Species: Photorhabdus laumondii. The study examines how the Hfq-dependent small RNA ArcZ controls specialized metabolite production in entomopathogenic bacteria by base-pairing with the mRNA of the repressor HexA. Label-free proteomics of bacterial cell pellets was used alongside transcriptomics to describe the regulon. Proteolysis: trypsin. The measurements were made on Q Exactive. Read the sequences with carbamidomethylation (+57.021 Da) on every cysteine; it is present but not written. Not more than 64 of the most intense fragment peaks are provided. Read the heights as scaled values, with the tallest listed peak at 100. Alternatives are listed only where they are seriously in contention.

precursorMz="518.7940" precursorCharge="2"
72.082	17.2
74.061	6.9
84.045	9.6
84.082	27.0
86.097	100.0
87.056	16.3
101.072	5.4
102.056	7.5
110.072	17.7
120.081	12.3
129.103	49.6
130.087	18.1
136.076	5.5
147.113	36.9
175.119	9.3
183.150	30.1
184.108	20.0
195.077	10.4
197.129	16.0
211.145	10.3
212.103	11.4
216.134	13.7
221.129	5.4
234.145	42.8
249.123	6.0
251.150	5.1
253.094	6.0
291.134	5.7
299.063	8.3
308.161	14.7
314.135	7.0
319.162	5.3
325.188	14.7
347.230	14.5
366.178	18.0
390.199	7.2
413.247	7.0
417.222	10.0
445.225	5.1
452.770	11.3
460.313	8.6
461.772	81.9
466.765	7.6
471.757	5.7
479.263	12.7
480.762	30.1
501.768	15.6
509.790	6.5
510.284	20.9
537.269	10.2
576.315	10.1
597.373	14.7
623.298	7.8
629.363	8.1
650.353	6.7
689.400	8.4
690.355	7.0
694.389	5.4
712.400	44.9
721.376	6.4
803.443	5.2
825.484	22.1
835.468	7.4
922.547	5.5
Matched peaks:
* 84.082 = K-NH3 immonium
* 86.097 = L/I immonium
* 87.056 = a1
* 110.072 = H immonium
* 129.103 = y1-H2O
* 130.087 = y1-NH3
* 147.113 = y1
* 183.150 = internal PI-CO
* 184.108 = a2
* 195.077 = b2-NH3
* 211.145 = internal PI
* 212.103 = b2
* 216.134 = y2-H2O
* 234.145 = y2
* 251.150 = internal HL
* 253.094 = internal DH
* 308.161 = b3-NH3
* 325.188 = b3
* 347.230 = y3
* 366.178 = internal IDH
* 413.247 = y7^2
* 452.770 = y8-H2O^2
* 460.313 = y4
* 461.772 = y8^2
* 479.263 = internal IDHL
* 509.790 = p-H2O^2
* 510.284 = p-NH3^2
* 576.315 = internal PIDHL
* 597.373 = y5
* 689.400 = internal PIDHLL
* 690.355 = b6
* 694.389 = y6-H2O
* 712.400 = y6
* 803.443 = b7
* 825.484 = y7
Match: NPIDHLLSK (confidence 0.99)
Mods: none
Precursor mass error: +2.1 ppm
Intensity explained: 74%
Protein match: Glutathione hydrolase proenzyme (ggt, A0A6L9JMZ4)